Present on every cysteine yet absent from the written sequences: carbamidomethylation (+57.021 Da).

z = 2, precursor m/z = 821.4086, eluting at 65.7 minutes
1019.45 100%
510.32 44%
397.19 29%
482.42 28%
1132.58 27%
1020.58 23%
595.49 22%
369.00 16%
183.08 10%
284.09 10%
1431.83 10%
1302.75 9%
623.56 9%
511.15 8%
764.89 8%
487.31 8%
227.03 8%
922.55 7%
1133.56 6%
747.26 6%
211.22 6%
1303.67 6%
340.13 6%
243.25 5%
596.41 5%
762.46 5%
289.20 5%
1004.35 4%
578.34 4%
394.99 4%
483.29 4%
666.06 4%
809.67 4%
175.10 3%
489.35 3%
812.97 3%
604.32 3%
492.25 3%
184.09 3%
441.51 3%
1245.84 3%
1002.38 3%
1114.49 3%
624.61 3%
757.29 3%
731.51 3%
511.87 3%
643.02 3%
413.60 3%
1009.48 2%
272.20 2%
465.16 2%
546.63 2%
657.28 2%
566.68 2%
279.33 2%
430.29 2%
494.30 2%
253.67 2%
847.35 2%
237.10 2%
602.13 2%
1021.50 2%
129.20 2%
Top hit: LPEGILPCCDVVNR (firm)
Molecular formula: C69H116N20O22S2
Intensity explained: 74%
Bond coverage: 11 of 13
Precursor neutral mass: 1640.803 Da
Ions assigned:
m/z 1019.45: y8
m/z 510.32: b5
m/z 397.19: b4
m/z 482.42: a5
m/z 1132.58: y9
m/z 1020.58: y8 M+1
m/z 595.49: a6
m/z 183.08: a2
m/z 1431.83: y12
m/z 1302.75: y11
m/z 623.56: b6 or y10 2+
m/z 511.15: b5 M+1
m/z 764.89: y13 2+
m/z 487.31: y4
m/z 922.55: y7
m/z 1133.56: y9 M+1
m/z 211.22: b2
m/z 1303.67: y11 M+1
m/z 340.13: b3
m/z 762.46: y6
m/z 289.20: y2
m/z 175.10: y1
m/z 492.25: b5-H2O
m/z 1245.84: y10
m/z 1002.38: y8-NH3
m/z 1114.49: y9-H2O
m/z 272.20: y2-NH3

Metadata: The sample was obtained from Methylorubrum extorquens PA1. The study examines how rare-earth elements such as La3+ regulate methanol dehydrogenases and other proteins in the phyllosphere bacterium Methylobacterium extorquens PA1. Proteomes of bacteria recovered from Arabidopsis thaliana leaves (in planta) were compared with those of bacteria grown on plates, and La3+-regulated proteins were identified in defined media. The sample: strain: PA1; material: bacterial cells; setting: in planta (Arabidopsis thaliana phyllosphere). Proteins were digested with trypsin. Spectra were recorded on Orbitrap Fusion using HCD fragmentation. Fragment tolerance: 0.5 m/z.